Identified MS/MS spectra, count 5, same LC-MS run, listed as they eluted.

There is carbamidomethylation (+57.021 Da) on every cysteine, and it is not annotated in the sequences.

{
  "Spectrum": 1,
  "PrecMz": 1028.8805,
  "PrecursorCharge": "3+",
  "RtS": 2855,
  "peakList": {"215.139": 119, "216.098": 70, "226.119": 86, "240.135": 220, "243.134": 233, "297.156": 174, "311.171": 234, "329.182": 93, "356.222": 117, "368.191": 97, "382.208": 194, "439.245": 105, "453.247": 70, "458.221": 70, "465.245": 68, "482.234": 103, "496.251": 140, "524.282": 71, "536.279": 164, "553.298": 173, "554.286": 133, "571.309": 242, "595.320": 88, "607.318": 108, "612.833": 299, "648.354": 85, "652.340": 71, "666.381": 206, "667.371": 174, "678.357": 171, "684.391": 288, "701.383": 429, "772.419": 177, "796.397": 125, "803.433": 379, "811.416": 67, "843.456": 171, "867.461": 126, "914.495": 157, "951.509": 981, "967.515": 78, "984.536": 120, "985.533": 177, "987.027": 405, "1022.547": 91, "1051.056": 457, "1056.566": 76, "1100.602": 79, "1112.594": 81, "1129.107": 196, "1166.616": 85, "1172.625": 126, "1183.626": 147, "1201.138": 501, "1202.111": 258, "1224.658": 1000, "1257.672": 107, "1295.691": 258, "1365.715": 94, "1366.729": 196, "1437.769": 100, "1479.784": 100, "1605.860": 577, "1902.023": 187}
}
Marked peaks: 215.14 = a(2) | 216.10 = internal TN | 226.12 = internal PAG | 240.14 = internal AAP | 243.13 = b(2) | 297.16 = internal GAAP | 311.17 = internal AAPA | 329.18 = internal ITN | 356.22 = b(3) | 382.21 = internal PAAAA | 453.25 = internal PAAAAA | 465.25 = internal PAGAPA | 553.30 = b(5)-H2O | 554.29 = b(5)-NH3 | 571.31 = b(5) | 612.83 = y(13)(2+) | 648.35 = y(14)(2+) | 666.38 = b(6)-H2O | 667.37 = b(6)-NH3 | 684.39 = b(6) | 701.38 = y(6) | 772.42 = y(7) | 803.43 = y(18)(2+) | 811.42 = b(8)-NH3 | 843.46 = y(8) | 867.46 = y(20)(2+) | 914.50 = y(9) | 951.51 = y(22)(2+) | 967.52 = b(10)-NH3 | 984.54 = b(10) | 985.53 = y(10) | 987.03 = y(23)(2+) | 1022.55 = y(24)(2+) | 1051.06 = y(25)(2+) | 1056.57 = y(11) | 1100.60 = y(26)(2+) | 1112.59 = b(12) | 1129.11 = y(27)(2+) | 1166.62 = b(13)-NH3 | 1172.63 = y(28)(2+) | 1183.63 = b(13) | 1201.14 = y(29)(2+) | 1224.66 = y(13) | 1257.67 = y(30)(2+) | 1295.69 = y(14) | 1366.73 = y(15) | 1437.77 = y(16) | 1479.78 = b(17) | 1605.86 = y(18) | 1902.02 = y(22)
Proposed peptides:
1. ELITNIGSGVGAAPAGAPAAAAPAAAAAAPAKEEK (confidence 99%)
Monoisotopic mass: 3083.6251 Da
Error: -1.8 ppm
Observed mass: 3083.620 Da

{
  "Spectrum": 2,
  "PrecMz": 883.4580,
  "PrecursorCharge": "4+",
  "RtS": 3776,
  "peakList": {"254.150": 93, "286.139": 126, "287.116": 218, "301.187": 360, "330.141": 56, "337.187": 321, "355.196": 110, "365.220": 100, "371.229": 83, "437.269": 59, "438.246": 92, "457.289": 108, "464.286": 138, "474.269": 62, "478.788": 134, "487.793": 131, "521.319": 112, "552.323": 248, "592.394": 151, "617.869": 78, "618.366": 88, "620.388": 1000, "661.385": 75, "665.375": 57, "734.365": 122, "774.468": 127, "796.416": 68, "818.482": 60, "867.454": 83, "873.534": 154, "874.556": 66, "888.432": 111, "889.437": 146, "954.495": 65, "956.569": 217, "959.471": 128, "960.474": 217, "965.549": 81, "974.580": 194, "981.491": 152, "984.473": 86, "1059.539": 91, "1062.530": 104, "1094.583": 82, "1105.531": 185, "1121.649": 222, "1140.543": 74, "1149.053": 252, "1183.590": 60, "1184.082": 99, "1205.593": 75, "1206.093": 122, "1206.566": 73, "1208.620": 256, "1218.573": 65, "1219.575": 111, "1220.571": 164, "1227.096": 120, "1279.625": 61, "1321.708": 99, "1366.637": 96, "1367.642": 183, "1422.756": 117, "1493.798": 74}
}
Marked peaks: 254.15 = internal VPG | 301.19 = y(3) | 330.14 = internal SGGQ | 355.20 = internal PGVT | 365.22 = internal VPPA | 437.27 = b(9)(2+) | 438.25 = y(4) | 478.79 = b(10)-H2O(2+) | 487.79 = b(10)(2+) | 521.32 = b(5) | 552.32 = b(11)-H2O(2+) | 592.39 = a(6) | 617.87 = b(12)(2+) | 618.37 = b(12)(2+) isotope | 620.39 = b(6) | 661.39 = b(13)(2+) | 665.38 = y(6) | 774.47 = b(8) | 796.42 = y(7) | 867.45 = y(8) | 873.53 = b(9) | 956.57 = b(10)-H2O | 974.58 = b(10) | 981.49 = y(9) | 984.47 = y(18)(2+) | 1094.58 = y(10) | 1105.53 = y(21)(2+) | 1121.65 = b(11) | 1140.54 = y(22)-NH3(2+) | 1149.05 = y(22)(2+) | 1205.59 = y(23)(2+) | 1206.09 = y(23)(2+) isotope | 1208.62 = y(11) | 1321.71 = y(12) | 1422.76 = y(13) | 1493.80 = y(14)
Proposed peptides:
1. RVPPAVPGVTFLSGGQSEEEATINLNAMNLHPGK (confidence 99%)
Monoisotopic mass: 3529.7988 Da
Error: +1.2 ppm
Observed mass: 3529.803 Da
Further peaks fit a co-eluting peptide: LDGIFCVAGGWAGGNAAK (2+, m/z 882.43): 286.14 = b(3) | 888.43 = y(10) | 959.47 = y(11) | 1218.57 = y(13)

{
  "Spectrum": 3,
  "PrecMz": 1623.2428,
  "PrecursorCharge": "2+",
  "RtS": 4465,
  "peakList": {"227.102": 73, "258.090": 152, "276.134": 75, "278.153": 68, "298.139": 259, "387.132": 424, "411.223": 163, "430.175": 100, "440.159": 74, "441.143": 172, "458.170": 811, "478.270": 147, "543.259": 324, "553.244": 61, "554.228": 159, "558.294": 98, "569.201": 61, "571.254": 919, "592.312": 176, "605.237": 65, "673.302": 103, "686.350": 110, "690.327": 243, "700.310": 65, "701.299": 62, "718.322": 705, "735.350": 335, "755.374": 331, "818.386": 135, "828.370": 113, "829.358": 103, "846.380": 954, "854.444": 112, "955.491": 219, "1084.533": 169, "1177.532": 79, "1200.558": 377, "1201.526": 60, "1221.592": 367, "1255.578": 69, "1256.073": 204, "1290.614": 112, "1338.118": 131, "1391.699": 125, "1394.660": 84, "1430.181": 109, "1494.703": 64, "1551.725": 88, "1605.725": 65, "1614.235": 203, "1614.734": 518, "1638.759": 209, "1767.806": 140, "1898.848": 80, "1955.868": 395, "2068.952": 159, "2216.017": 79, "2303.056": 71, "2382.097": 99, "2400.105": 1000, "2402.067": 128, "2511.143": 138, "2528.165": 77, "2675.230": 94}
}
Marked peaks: 227.10 = internal PE | 258.09 = b(2) | 276.13 = internal FQ | 278.15 = y(2) | 298.14 = internal PEA | 387.13 = b(3) | 411.22 = internal PEAL | 430.18 = a(4) | 440.16 = b(4)-H2O | 458.17 = b(4) | 478.27 = y(4) | 543.26 = a(5) | 553.24 = b(5)-H2O | 558.29 = internal PEALF | 571.25 = b(5) | 592.31 = y(5) | 686.35 = internal PEALFQ | 690.33 = a(6) | 700.31 = b(6)-H2O | 718.32 = b(6) | 755.37 = y(6) | 818.39 = a(7) | 828.37 = b(7)-H2O | 829.36 = b(7)-NH3 | 846.38 = b(7) | 854.44 = y(7) | 955.49 = y(8) | 1084.53 = y(9) | 1177.53 = b(10) | 1200.56 = y(21)(2+) | 1221.59 = y(10) | 1255.58 = y(22)-H2O(2+) | 1256.07 = y(22)-NH3(2+) | 1290.61 = b(11) | 1338.12 = y(23)(2+) | 1391.70 = y(12) | 1394.66 = y(24)(2+) | 1430.18 = y(25)(2+) | 1494.70 = y(26)(2+) | 1551.73 = y(13) | 1614.24 = prec-H2O(2+) | 1614.73 = prec-NH3(2+) | 1638.76 = y(14) | 1767.81 = y(15) | 1898.85 = y(16) | 1955.87 = y(17) | 2068.95 = y(18) | 2216.02 = y(19) | 2303.06 = y(20) | 2382.10 = y(21)-H2O | 2400.11 = y(21) | 2511.14 = y(22)-NH3 | 2528.17 = y(22) | 2675.23 = y(23)
Proposed peptides:
1. CPEALFQPSFLGMESCGIHETVYNSIMK (confidence 99%)
Monoisotopic mass: 3244.4701 Da
Error: +0.3 ppm
Observed mass: 3244.471 Da

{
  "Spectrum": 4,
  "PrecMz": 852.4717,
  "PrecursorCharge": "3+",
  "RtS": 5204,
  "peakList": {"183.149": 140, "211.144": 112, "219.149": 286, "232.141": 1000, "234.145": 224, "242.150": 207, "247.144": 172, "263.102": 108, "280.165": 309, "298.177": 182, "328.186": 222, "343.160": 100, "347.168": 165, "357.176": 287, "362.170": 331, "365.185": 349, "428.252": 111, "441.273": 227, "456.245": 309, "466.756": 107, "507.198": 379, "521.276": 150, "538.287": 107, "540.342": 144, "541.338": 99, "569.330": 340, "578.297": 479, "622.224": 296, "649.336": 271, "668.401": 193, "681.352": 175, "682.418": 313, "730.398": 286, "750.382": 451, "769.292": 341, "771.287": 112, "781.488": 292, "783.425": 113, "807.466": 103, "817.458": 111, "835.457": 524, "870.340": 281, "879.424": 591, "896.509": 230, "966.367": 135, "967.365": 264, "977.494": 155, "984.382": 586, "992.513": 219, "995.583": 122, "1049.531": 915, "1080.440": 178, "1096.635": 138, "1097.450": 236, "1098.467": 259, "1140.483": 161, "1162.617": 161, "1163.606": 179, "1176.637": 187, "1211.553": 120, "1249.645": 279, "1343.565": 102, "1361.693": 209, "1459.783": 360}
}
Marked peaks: 183.15 = internal PL-CO | 211.14 = internal PL | 234.15 = y(2) | 242.15 = b(2) | 280.17 = internal VTP-H2O | 298.18 = internal VTP | 328.19 = internal DVL | 343.16 = internal QDV | 357.18 = b(3) | 365.19 = y(3) | 428.25 = a(4) | 441.27 = internal DVLL | 456.25 = b(4) | 521.28 = y(5) | 541.34 = a(5) | 569.33 = b(5) | 578.30 = y(6) | 649.34 = y(7) | 682.42 = b(6) | 730.40 = y(15)(2+) | 750.38 = y(8) | 781.49 = b(7) | 879.42 = y(9) | 896.51 = b(8) | 992.51 = y(10) | 995.58 = b(9) | 1049.53 = y(11) | 1096.64 = b(10) | 1162.62 = y(12) | 1249.65 = y(13) | 1459.78 = y(15)
Proposed peptides:
1. IQDVLLVDVTPLSLGIETAGGVMSK (confidence 99%)
Monoisotopic mass: 2554.3928 Da
Error: +0.2 ppm
Observed mass: 2554.393 Da

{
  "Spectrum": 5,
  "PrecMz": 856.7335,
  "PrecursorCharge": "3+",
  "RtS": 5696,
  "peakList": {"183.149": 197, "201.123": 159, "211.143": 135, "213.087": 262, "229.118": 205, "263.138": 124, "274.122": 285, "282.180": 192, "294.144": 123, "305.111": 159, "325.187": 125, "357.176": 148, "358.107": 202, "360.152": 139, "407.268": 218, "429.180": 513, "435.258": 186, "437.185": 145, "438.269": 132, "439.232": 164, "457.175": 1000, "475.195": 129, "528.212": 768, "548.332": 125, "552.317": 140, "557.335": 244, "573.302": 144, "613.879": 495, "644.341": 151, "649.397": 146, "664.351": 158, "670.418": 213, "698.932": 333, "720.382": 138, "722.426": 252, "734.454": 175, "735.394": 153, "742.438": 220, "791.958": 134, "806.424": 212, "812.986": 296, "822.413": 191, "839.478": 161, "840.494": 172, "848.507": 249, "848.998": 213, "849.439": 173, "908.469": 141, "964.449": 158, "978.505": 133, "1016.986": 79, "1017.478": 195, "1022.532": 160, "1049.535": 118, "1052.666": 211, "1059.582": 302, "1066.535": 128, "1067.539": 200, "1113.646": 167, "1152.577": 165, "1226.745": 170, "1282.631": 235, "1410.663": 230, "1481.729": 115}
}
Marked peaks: 282.18 = internal AIP | 358.11 = b(3) | 429.18 = a(4) | 439.23 = y(3) | 457.18 = b(4) | 528.21 = b(5) | 552.32 = y(4) | 722.43 = y(6) | 964.45 = y(17)(2+) | 1022.53 = y(8) | 1282.63 = y(10) | 1410.66 = y(12) | 1481.73 = y(13)
Proposed peptides:
1. (-17.03)-QDMVAIPDFSAGAMENWGLITYR (confidence 95%)
Monoisotopic mass: 2567.1825 Da
Error: -1.5 ppm
Observed mass: 2567.179 Da

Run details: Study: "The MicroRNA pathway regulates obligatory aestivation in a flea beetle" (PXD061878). The sample was prepared from Psylliodes chrysocephalus. Recorded for this sample: material: whole body, adult females (pool of 4). Cleaved with trypsin. Fragmentation: HCD; instrument: Q Exactive.